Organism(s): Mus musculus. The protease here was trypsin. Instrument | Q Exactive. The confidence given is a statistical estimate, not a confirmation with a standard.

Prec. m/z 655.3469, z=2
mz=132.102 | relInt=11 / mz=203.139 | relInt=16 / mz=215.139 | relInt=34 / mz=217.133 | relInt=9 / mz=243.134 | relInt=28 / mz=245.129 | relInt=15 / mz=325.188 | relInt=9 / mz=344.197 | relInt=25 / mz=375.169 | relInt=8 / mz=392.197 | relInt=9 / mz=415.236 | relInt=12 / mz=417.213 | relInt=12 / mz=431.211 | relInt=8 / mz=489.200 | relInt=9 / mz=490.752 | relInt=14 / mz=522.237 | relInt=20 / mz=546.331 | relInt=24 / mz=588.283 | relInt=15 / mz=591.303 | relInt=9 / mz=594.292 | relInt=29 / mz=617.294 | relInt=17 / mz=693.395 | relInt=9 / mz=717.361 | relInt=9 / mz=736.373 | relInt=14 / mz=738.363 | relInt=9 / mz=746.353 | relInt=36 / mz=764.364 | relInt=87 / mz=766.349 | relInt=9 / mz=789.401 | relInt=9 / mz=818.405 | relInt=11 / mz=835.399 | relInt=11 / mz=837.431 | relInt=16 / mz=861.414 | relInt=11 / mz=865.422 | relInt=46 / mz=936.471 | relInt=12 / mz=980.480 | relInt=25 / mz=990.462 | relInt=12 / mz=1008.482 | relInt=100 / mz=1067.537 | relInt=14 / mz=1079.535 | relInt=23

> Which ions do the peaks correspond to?
132.102 y1 +L, 203.139 y2 +A, 546.331 y5 +PFV, 693.395 y6 +F, 243.134 b2 +LE, 489.200 b4 +MD, 617.294 b5 +K, 764.364 b6 +F, 861.414 b7 +P, 431.211 b7(2+), 1008.482 b8 +F, 746.353 b6-18, 215.139 a2, 736.373 a6, 217.133 internal-FP-28, 245.129 internal-FP, 344.197 internal-PFV, 375.169 internal-MDK, 392.197 internal-FPF, 415.236 internal-PFVA, 522.237 internal-MDKF

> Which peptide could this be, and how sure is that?
LEMDKFPFVAL (high)

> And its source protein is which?
Alkaline phosphatase, tissue-nonspecific isozyme (Alpl, P09242), residues 87 to 97 (not unique: other genes encoding it, 1).

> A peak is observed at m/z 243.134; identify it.
m/z 243.134, ion b2, the first 2 residues (LE), charge 1+.